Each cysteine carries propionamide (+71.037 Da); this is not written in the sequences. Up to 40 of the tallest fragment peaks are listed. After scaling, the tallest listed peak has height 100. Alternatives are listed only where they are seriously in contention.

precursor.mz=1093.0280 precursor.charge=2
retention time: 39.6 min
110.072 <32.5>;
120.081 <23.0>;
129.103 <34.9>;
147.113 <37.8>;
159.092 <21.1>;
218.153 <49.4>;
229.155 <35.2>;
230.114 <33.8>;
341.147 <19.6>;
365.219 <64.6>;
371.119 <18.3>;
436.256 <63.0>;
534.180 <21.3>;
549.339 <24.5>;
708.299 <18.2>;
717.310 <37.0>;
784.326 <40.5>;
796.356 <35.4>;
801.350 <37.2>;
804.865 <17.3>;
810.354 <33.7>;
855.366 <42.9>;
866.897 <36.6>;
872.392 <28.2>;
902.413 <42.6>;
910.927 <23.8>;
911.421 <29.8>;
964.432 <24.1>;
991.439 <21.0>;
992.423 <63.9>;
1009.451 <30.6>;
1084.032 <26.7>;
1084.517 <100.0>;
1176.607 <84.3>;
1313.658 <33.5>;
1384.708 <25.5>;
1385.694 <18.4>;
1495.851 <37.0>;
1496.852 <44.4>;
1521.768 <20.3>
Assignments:
147.113 → y1 +K
218.153 → y2 +A
365.219 → y3 +F
436.256 → y4 +A
549.339 → y5 +L
1176.607 → y10
1313.658 → y11 +H
1384.708 → y12 +A
1521.768 → y13 +H
801.350 → b7
872.392 → b8 +A
1009.451 → b9 +H
910.927 → b16²⁺
129.103 → y1-H2O
371.119 → b4-NH3
534.180 → b5-NH3
784.326 → b7-NH3
855.366 → b8-NH3
991.439 → b9-H2O
992.423 → b9-NH3
717.310 → b13-NH3²⁺
810.354 → b14-NH3²⁺
866.897 → b15-NH3²⁺
902.413 → b16-NH3²⁺
1084.032 → parent-H2O²⁺
1084.517 → parent-NH3²⁺
341.147 → int(PQD)
110.072 → immonium H
120.081 → immonium F
159.092 → immonium W
911.421 → b16²⁺+i
Peptide candidates:
1. QGSDYLHAHPQDTWLAFAK - confident
Modifications: none; Bond coverage: 9 of 18; Order not shown by the fragments: Q1-L6, P10-W14

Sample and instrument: Proteins were proteolysed with trypsin. Analysis was carried out on Q Exactive.